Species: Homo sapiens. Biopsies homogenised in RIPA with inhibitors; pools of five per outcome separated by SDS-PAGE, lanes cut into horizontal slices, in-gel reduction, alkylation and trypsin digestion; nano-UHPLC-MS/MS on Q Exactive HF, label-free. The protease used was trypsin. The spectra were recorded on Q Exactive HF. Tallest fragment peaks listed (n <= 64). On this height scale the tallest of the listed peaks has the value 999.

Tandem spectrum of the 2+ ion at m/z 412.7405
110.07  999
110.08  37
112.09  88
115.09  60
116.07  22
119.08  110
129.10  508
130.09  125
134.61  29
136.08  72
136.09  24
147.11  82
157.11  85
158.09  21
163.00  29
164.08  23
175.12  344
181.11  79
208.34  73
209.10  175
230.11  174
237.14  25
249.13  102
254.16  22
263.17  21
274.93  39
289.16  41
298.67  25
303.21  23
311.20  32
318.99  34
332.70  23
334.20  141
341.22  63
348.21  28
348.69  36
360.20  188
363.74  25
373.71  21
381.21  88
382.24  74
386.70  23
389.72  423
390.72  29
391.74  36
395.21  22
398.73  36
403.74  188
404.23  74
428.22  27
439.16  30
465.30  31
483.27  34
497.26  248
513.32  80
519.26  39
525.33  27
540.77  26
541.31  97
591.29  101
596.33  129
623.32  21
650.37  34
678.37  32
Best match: no reliable match